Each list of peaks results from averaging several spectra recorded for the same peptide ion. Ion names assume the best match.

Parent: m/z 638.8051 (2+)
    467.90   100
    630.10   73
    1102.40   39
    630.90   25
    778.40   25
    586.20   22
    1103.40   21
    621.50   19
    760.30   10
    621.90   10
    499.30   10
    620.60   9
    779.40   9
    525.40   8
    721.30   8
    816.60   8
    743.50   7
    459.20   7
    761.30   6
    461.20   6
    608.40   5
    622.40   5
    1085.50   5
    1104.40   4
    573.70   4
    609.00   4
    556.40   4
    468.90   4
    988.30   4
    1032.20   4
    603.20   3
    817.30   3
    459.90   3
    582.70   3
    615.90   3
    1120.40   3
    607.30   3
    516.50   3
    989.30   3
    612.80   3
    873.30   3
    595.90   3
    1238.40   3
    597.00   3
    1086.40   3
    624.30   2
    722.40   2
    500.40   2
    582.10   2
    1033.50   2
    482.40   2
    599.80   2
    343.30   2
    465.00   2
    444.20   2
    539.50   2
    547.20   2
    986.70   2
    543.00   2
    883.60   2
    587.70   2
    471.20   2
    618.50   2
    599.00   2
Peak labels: [(461.20, "y4"), (624.30, "y5"), (721.30, "y6"), (778.40, "y7"), (467.90, "y8 2+"), (525.40, "y9 2+"), (343.30, "b3"), (499.30, "b4"), (556.40, "b5"), (1102.40, "b10"), (444.20, "y4-NH3"), (607.30, "y5-NH3"), (760.30, "y7-H2O"), (1085.50, "b10-NH3"), (630.10, "parent-H2O 2+"), (500.40, "b4 M+1"), (722.40, "y6 M+1"), (779.40, "y7 M+1"), (1086.40, "b10-NH3 M+1"), (1103.40, "b10 M+1")]
Top candidate: INDRGPYGNDR (confidence 0.99)
Formula: C52H81N19O19
Share of listed intensity explained: 61%
Bond coverage: 7 of 10
From protein: Endolytic peptidoglycan transglycosylase RlpA (rlpA, P10100)
Protein positions: 134-144
Residues the ladder does not order: I1-N2, G8-D10

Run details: Origin (species): Escherichia coli. The technique used to fragment the peptides was CID. Fragment masses are of low resolution, good to about 0.5 m/z.